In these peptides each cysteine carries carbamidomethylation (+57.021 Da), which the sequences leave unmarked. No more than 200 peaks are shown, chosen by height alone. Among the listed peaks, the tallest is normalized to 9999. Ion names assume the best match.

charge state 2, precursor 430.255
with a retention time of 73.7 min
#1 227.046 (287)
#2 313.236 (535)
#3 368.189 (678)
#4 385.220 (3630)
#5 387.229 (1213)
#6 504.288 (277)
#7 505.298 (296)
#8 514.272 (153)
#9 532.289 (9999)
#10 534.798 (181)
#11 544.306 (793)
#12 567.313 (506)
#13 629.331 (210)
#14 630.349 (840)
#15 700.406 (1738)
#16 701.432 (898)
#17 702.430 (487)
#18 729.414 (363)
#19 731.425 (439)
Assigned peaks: 368.189 (b3-NH3); 385.220 (b3); 514.272 (b4-H2O); 532.289 (b4); 629.331 (b5)
Plausible peptides:
1. RLDFPVL [likely, 80%]
Measured neutral mass: 858.495 Da

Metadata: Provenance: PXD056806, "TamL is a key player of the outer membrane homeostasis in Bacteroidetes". Species sampled: Flavobacterium johnsoniae. Sample details: medium: CYE medium. Peptides were produced with trypsin as the protease. The instrument in this experiment was timsTOF Pro.